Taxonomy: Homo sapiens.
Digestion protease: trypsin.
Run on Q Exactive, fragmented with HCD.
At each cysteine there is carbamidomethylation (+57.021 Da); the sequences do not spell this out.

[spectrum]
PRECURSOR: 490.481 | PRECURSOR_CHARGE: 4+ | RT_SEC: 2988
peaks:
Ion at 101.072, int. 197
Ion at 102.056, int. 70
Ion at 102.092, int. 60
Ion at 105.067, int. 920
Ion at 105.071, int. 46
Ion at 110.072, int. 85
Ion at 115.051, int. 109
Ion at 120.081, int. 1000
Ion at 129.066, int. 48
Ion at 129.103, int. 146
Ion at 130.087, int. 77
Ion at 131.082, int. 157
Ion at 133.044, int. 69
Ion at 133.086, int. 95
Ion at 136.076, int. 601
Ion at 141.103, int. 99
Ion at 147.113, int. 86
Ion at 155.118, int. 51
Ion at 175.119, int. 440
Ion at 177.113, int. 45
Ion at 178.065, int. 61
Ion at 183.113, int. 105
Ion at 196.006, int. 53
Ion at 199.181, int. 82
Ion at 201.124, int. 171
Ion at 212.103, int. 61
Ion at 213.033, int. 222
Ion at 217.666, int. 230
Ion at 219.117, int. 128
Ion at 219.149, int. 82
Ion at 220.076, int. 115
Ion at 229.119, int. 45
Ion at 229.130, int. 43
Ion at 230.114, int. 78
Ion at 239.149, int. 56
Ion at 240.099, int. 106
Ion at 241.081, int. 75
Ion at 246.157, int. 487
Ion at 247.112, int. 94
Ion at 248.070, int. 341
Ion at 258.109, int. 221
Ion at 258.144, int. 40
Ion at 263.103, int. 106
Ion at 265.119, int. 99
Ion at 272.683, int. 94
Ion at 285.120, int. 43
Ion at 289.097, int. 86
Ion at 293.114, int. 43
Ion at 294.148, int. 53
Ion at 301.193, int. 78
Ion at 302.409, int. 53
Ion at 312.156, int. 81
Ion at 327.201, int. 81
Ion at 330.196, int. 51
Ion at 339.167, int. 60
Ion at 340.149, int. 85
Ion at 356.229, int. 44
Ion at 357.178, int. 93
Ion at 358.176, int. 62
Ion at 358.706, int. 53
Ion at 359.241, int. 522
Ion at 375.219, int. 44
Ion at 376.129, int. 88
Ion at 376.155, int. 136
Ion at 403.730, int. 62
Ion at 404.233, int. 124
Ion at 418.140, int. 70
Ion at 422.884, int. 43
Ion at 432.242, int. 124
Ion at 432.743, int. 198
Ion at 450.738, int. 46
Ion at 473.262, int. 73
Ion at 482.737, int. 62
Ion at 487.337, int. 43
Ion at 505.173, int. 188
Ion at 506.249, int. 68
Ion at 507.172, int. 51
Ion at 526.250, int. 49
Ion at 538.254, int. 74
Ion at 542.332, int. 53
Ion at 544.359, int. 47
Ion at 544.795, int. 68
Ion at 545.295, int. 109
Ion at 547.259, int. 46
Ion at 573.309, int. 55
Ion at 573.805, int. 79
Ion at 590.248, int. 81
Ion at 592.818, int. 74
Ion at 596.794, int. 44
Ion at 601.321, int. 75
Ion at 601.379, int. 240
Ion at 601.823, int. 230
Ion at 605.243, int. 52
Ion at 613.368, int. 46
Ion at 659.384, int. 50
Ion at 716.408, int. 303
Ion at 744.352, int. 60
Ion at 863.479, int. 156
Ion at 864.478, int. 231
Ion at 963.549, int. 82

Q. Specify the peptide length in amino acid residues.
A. The peptide has 15 residues.

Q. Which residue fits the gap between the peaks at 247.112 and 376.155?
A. Subtraction gives 129.043, which matches the residue mass of glutamate (E) (129.043).

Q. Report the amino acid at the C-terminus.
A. K, lysine.

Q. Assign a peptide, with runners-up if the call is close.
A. M[Oxidation]VEVDIYESGK[GG]HFM[Oxidation]K
Reliability: 99%

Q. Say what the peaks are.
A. immonium E (102.06), immonium H (110.07), immonium F (120.08), y1-H2O (129.10), y1-NH3 (130.09), immonium Y (136.08), y1 (147.11), b2-CH4SO (183.11), a2 (219.12), b2 (247.11), y2 (294.15), b3-CH4SO (312.16), b3 (376.16), y7-CH4SO 2+ (450.74), y7 2+ (482.74), b5-CH4SO (526.25), y8-H2O 2+ (538.25), y8 2+ (547.26), b5 (590.25)

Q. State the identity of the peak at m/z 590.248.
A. The ion observed at m/z 590.248 is b5. It represents the first 5 residues (MVEVD), charge 1+.

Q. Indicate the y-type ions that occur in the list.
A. y1, y2, y7 and y8.